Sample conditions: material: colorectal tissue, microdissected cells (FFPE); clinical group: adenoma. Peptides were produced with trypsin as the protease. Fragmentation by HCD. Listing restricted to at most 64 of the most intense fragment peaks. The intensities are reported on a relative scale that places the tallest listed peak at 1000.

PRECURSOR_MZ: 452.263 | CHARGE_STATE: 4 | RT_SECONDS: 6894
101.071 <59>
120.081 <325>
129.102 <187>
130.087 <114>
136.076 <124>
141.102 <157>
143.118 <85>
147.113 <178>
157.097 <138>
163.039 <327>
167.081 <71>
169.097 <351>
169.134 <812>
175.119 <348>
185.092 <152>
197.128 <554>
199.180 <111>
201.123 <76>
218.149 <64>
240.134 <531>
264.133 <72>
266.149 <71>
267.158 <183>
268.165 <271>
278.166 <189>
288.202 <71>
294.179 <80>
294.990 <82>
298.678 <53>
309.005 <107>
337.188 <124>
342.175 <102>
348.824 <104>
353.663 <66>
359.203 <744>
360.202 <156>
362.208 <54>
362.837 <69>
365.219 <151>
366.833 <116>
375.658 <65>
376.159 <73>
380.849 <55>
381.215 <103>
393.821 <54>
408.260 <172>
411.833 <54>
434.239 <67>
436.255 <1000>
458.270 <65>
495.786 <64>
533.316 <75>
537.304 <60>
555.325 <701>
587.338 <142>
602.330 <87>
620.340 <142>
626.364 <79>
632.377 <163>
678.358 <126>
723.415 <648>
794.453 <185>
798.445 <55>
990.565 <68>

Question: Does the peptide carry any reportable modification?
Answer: Modifications to report: none.

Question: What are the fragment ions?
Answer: {"y1 +R": 175.119, "y3 +PS": 359.203, "y4 +V": 458.270, "y5 +P": 555.325, "y5^2": 278.166, "y6 +A": 626.364, "y7 +P": 723.415, "y7^2": 362.208, "y8 +A": 794.453, "y10 +PV": 990.565, "y10^2": 495.786, "b2 +PV": 197.128, "b3 +P": 294.179, "b4 +A": 365.219, "b5 +A": 436.255, "b7 +PV": 632.377, "y3-NH3": 342.175, "b9-H2O": 798.445, "a2": 169.134, "a5": 408.260, "int. PA-CO": 141.102, "int. PS-CO": 157.097, "int. PS-H2O": 167.081, "int. PA": 169.097, "int. PS": 185.092, "int. PAA": 240.134, "int. PAP": 266.149, "int. VPA": 268.165, "int. PAAP": 337.188, "int. PVPS": 381.215}

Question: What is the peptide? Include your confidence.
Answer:
1. PVPAAPVPSPVAPAPVPSR, 99%

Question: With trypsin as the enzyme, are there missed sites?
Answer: None.